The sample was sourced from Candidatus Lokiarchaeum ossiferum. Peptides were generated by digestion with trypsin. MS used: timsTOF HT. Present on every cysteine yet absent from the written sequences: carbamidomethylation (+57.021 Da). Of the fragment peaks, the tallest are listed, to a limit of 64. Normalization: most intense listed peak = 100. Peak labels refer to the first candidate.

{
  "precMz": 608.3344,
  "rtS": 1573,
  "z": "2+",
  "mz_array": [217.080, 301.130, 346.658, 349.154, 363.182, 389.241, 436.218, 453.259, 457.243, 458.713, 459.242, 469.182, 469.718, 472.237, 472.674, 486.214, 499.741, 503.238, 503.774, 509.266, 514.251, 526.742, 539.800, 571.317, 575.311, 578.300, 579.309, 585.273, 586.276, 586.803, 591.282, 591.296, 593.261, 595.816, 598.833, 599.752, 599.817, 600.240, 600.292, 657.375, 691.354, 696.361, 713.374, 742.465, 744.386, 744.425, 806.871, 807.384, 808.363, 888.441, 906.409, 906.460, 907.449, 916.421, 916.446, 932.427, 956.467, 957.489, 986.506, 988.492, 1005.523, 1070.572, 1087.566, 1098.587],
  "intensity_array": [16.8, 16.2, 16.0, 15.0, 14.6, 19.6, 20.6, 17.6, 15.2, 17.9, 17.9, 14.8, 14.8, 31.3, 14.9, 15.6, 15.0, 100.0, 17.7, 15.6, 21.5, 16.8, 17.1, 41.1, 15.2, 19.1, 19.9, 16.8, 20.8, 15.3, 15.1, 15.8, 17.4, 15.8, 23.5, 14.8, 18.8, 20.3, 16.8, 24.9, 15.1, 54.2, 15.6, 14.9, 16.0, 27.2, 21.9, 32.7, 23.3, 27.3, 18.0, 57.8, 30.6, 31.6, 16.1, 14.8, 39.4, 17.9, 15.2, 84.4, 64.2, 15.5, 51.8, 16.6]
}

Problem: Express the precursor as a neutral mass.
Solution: 1214.654 Da. Working: subtract the proton mass 1.00728 from the m/z, then multiply by 2.

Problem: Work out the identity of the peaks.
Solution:
y3 +ELK: 389.241
y6 +QIN: 744.425
y8 +ED: 988.492
y9 +V: 1087.566
b4: 472.237
b5 +Q: 600.292
b6 +I: 713.374
b8 +NE: 956.467
b6-NH3: 696.361
precursor-NH3++: 599.817

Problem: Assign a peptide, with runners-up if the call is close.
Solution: KVEDQINELK
Conf.: 99%